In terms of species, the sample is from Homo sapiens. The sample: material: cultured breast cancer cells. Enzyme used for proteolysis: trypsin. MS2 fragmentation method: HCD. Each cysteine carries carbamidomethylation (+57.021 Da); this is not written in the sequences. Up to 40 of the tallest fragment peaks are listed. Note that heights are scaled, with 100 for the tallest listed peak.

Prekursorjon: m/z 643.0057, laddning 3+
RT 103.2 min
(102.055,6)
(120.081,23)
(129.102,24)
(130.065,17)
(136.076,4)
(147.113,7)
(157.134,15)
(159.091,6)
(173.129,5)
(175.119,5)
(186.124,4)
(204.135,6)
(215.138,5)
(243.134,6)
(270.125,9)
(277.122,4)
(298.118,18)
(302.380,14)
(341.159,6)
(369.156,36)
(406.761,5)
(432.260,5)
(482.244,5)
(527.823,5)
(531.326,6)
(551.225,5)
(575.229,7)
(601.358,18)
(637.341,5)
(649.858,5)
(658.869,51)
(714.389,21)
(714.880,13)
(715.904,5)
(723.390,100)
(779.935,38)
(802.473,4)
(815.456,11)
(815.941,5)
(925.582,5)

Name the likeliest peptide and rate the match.
1. [Gln->pyro-Glu]-QWALEDFEIGRPLGKGK (99%)

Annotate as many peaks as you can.
102.055	immonium E
120.081	immonium F
129.102	y(1)-H2O
147.113	y(1)
159.091	immonium W
186.124	y(2)-H2O
204.135	y(2)
215.138	internal-LE-CO
243.134	internal-LE
270.125	a(2)
298.118	b(2)
341.159	a(3)
369.156	b(3)
406.761	y(8)++
482.244	b(4)
527.823	y(10)++
601.358	y(11)++
637.341	p-NH3+++
649.858	y(12)-H2O++
658.869	y(12)++
714.389	y(13)-H2O++
714.880	y(13)-NH3++
723.390	y(13)++
779.935	y(14)++
815.456	y(15)++
925.582	y(9)